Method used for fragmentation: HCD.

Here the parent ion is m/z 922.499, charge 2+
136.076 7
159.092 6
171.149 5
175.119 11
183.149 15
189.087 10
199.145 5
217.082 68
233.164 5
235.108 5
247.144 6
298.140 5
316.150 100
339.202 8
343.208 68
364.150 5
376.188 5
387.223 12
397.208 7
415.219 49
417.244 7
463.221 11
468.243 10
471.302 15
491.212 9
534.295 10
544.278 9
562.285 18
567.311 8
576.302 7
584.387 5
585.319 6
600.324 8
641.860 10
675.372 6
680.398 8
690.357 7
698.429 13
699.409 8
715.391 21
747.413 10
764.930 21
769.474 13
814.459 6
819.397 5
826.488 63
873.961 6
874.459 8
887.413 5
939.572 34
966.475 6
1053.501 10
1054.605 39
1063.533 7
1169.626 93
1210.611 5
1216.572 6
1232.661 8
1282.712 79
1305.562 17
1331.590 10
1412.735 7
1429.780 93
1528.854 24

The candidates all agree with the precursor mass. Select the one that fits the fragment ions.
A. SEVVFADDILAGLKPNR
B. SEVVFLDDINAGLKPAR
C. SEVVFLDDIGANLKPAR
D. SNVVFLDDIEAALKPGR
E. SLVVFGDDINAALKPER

C; SEVVFLDDIGANLKPAR.

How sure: almost certain, 99%
Marked peaks: b3 = 316.150, y13 = 1429.780, y11 = 1169.626, y12 = 1282.712, y3 = 343.208, b2 = 217.082, y8 = 826.488, b4 = 415.219, y10 = 1054.605, y9 = 939.572, y14 = 1528.854, y13++ = 715.391, y14++ = 764.930, b5 = 562.285, y4 = 471.302, y6 = 698.429, y7 = 769.474, a4 = 387.223, y1 = 175.119, a2 = 189.087, y12++ = 641.860, a5 = 534.295, internal FLDD = 491.212, b5-H2O = 544.278, b4-H2O = 397.208, internal VF = 247.144, y15++ = 814.459, b6 = 675.372, y11++ = 585.319, y5 = 584.387, b3-H2O = 298.140, internal VV-CO = 171.149, internal VV = 199.145, internal FLD = 376.188, b8-H2O = 887.413